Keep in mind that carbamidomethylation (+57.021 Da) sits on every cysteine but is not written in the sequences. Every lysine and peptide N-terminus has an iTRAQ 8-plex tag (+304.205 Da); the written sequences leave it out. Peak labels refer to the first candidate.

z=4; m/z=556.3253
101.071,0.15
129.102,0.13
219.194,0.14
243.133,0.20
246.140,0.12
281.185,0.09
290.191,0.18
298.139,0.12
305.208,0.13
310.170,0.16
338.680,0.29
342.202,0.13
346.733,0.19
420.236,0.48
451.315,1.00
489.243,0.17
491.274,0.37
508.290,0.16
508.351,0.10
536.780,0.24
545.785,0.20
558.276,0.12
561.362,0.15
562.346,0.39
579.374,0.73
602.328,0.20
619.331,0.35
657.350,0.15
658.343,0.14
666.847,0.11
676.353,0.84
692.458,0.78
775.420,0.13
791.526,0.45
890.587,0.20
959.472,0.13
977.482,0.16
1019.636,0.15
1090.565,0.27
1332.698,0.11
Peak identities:
451.315,y1
579.374,y2
290.191,y2^2
692.458,y3
346.733,y3^2
791.526,y4
890.587,y5
1019.636,y6
420.236,b1
491.274,b2
619.331,b3
676.353,b4
775.420,b5
977.482,b7
1090.565,b8
1332.698,b10
561.362,y2-H2O
562.346,y2-NH3
658.343,b4-H2O
959.472,b7-H2O
243.133,internal LE
342.202,internal LEV
101.071,Imm-Q
First choice: DAQGVDSLLEVVLQK - almost certain, 99%
PTMs: only the fixed ones
Formula: C84[13C]14H168N24[15N]2O31
Theoretical neutral mass: 2221.2779 Da
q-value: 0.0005
From protein: Aspartate kinase (PTTT1_LOCUS14574, A0A8J9T2L8)
Protein's organism: Phaeodactylum tricornutum
Measured neutral mass: 2221.272 Da
Order taken from the database: D6-S7

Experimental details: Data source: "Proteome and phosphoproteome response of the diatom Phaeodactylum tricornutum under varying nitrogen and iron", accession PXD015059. Sample from Phaeodactylum tricornutum. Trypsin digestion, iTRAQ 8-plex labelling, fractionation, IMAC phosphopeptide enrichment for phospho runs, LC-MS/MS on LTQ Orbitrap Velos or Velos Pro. Protease: trypsin. MS/MS acquired on LTQ Orbitrap Velos.